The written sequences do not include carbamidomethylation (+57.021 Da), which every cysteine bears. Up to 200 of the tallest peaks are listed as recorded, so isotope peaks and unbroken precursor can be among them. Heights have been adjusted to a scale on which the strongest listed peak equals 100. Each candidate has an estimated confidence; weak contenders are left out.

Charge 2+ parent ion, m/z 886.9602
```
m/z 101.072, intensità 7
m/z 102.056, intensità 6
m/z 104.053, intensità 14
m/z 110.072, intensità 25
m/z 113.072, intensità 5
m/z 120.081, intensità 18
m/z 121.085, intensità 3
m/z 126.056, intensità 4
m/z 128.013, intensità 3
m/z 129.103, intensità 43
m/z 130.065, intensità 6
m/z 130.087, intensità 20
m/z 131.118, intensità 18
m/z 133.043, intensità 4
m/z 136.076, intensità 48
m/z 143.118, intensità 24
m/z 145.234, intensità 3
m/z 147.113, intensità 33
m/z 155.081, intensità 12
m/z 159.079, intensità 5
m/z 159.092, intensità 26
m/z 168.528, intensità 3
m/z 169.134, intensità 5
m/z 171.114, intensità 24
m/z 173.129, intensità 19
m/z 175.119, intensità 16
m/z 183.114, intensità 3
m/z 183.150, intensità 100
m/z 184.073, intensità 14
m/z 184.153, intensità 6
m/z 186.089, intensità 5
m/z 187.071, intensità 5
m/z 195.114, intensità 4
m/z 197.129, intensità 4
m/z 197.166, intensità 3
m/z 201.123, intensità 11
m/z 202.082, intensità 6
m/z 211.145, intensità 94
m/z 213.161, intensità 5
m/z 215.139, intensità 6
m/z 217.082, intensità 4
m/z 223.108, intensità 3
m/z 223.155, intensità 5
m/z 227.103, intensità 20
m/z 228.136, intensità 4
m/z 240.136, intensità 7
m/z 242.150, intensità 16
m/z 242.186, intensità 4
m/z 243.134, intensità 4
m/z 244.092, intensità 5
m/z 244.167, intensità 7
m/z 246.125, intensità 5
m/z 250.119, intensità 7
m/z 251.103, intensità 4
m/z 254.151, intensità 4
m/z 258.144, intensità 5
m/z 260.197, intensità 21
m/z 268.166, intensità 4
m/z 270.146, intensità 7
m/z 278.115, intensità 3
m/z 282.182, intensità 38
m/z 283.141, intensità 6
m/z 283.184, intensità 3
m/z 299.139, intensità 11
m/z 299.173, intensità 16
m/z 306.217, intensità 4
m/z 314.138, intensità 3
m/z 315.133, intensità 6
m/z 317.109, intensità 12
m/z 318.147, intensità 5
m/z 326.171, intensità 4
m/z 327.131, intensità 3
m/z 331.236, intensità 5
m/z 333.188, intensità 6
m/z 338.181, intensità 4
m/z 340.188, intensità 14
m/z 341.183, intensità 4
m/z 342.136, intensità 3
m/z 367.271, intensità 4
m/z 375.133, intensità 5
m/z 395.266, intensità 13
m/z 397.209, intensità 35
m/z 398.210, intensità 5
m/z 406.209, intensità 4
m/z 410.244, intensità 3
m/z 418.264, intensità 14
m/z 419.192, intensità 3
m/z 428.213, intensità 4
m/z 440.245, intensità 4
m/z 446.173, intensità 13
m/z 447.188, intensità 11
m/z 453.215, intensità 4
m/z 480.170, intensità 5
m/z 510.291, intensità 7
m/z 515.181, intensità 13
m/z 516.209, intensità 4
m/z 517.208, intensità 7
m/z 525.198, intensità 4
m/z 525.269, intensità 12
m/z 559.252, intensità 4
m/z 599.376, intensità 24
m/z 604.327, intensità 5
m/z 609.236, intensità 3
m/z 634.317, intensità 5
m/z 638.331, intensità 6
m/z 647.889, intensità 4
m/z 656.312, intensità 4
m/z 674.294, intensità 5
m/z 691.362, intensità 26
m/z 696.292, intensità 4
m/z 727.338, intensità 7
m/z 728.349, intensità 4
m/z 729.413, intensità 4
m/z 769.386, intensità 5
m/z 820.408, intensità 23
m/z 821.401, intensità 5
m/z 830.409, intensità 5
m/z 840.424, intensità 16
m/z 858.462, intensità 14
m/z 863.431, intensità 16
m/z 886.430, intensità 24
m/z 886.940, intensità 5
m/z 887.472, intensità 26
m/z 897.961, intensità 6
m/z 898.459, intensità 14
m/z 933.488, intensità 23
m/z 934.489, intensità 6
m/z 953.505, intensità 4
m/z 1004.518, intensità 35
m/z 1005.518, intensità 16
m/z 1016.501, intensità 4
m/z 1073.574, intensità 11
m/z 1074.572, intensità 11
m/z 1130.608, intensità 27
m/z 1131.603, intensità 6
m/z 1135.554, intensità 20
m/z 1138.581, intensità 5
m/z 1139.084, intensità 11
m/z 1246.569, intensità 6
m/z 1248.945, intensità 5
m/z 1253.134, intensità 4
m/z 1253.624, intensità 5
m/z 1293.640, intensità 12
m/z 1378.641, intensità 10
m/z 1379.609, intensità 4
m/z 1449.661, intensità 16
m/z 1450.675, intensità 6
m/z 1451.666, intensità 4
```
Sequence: IPIADQMAIESGESALK (99%)
Modified residues: none
Calculated mass: 1771.9026 Da
Intensity explained: 44%
Bond coverage: 15 of 16
Taxon: Neurospora crassa
Precursor neutral mass: 1771.906 Da
Order taken from the database: G12-E13
Identified fragments:
- y1 +K, 147.113
- y2 +L, 260.197
- y3 +A, 331.236
- y4 +S, 418.264
- y6 +GE, 604.327
- y7 +S, 691.362
- y8 +E, 820.408
- y9 +I, 933.488
- y10 +A, 1004.518
- y11 +M, 1135.554
- y13 +DQ, 1378.641
- y14 +A, 1449.661
- y16^2 +PI, 830.409
- b2 +IP, 211.145
- b4 +IA, 395.266
- b5 +D, 510.291
- b7 +QM, 769.386
- b8 +A, 840.424
- b9 +I, 953.505
- y1-H2O, 129.103
- y1-NH3, 130.087
- y2-H2O, 242.186
- y12-NH3, 1246.569
- y16-H2O^2, 821.401
- b3-H2O, 306.217
- a2, 183.150
- a4, 367.271
- PIA internal, 282.182
- DQM internal, 375.133
- PIAD internal, 397.209
- IADQ internal, 428.213
- immonium Q, 101.072
- immonium E, 102.056
- immonium M, 104.053
- a2 iso1, 184.153
- PIA internal iso1, 283.184
- PIAD internal iso1, 398.210
- y9 iso1, 934.489
- y10 iso1, 1005.518
- y14 iso1, 1450.675
- y14 iso2, 1451.666

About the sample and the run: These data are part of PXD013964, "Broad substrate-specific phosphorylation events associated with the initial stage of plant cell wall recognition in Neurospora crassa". The biological source of the sample is Neurospora crassa. Recorded for this sample: strain: FGSC 2489; genotype: wild type; medium: Vogel's salts, pre-grown on 2% sucrose; treatment: D-xylose; dose: 2 mM; time: 2 minute. The sample was digested using trypsin. What were the spectra measured on? Q Exactive.